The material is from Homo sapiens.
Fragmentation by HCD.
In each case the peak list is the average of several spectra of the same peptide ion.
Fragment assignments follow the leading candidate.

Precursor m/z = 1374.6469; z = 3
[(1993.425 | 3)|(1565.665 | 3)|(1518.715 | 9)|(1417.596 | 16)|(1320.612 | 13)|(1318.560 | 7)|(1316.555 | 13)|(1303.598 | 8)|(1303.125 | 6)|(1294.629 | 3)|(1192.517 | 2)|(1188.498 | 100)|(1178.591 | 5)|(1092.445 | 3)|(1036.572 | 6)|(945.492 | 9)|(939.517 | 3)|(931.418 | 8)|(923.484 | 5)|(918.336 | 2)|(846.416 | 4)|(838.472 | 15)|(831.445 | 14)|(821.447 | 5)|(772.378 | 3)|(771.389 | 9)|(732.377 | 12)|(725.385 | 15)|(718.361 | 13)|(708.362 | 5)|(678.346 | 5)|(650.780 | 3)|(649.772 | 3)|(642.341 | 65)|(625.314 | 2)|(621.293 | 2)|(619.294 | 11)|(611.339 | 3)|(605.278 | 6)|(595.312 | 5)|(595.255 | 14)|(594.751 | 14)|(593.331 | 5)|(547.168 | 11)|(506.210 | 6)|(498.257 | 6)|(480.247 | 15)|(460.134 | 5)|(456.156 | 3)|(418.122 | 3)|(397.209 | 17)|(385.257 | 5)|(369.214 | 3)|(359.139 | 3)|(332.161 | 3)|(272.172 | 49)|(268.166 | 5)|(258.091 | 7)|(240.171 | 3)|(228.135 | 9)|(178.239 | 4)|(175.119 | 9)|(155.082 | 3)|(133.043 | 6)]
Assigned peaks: 175.119 = y1 +R; 272.172 = y2 +P; 385.257 = y3 +L; 642.341 = y5 +PC[Carbamidomethyl]; 771.389 = y6 +E; 931.418 = y7 +C[Carbamidomethyl]; 1188.498 = y9 +PC[Carbamidomethyl]; 594.751 = y9²⁺; 1316.555 = y10 +Q; 1417.596 = y11 +T; 605.278 = b5; 718.361 = b6 +L; 831.445 = b7 +L; 945.492 = b8 +N; 1320.612 = b11 +SC[Carbamidomethyl]Q; 1518.715 = b13 +PT; 625.314 = y5-NH3; 649.772 = y10-H2O²⁺; 1303.598 = b11-NH3; 155.082 = int PG; 228.135 = int LN; 258.091 = int PC[Carbamidomethyl]; 268.166 = int PGL; 359.139 = int PTC[Carbamidomethyl]; 369.214 = int TPGL; 397.209 = int PGLE; 418.122 = int PC[Carbamidomethyl]C[Carbamidomethyl]; 498.257 = int PGLET; 506.210 = int PTC[Carbamidomethyl]F; 547.168 = int PC[Carbamidomethyl]C[Carbamidomethyl]E; 595.312 = int PTPGLE; 611.339 = int PGLETL; 619.294 = int PTC[Carbamidomethyl]FL; 732.377 = int PTC[Carbamidomethyl]FLL; 133.043 = immonium C(cam); 595.255 = y9²⁺+i
Top candidate: VPTC[Carbamidomethyl]FLLNSC[Carbamidomethyl]QPTPGLETLNLTTFTQPC[Carbamidomethyl]C[Carbamidomethyl]EPC[Carbamidomethyl]LPR
Probability: 90%
Modifications: carbamidomethylation on C4, carbamidomethylation on C10, carbamidomethylation on C28, carbamidomethylation on C29 and carbamidomethylation on C32
Molecular formula: C177H281N47O56S5
Theoretical neutral mass: 4120.9189 Da
Share of listed intensity explained: 78%